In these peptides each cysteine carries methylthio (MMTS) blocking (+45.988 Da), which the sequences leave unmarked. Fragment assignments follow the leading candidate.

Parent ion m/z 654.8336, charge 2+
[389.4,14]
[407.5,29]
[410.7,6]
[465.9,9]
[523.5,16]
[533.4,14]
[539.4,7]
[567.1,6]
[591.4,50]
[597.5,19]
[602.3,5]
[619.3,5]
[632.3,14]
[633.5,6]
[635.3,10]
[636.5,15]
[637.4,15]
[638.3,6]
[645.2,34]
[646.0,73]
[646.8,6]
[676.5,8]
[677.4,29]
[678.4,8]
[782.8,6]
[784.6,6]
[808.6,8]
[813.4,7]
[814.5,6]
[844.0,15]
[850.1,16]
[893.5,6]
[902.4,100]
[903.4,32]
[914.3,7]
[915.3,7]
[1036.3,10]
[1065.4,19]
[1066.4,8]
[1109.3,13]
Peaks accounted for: 523.5 = y4, 677.4 = y6, 902.4 = y8, 1065.4 = y9, 533.4 = y9 2+, 597.5 = y10 2+, 407.5 = b3, 632.3 = b5, 914.3 = b8, 646.0 = precursor-H2O 2+, 633.5 = b5 isotope, 678.4 = y6 isotope, 903.4 = y8 isotope, 1066.4 = y9 isotope
Likeliest peptide: DKYPQPGQTFK
Estimated probability: 0.99
Other possibilities: nothing close
Modified residues: none; Calculated mass: 1307.6510 Da; Error: +1.3 ppm; Share of listed intensity explained: 56%; Bond coverage: 6 of 10; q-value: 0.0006; Protein match: Regucalcin (BEMITA_LOCUS8780, A0A9P0AGF3); Residues: 310-320; Taxon: Bemisia tabaci; Precursor neutral mass: 1307.653 Da

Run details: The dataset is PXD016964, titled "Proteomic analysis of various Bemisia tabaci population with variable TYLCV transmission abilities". Sample from Bemisia tabaci. Experimental condition: material: whole adult insects; medium: cotton seedlings. Protease for the digest: trypsin. MS/MS acquired on LTQ Orbitrap Velos. MS2 resolution: low (0.5 m/z tolerance).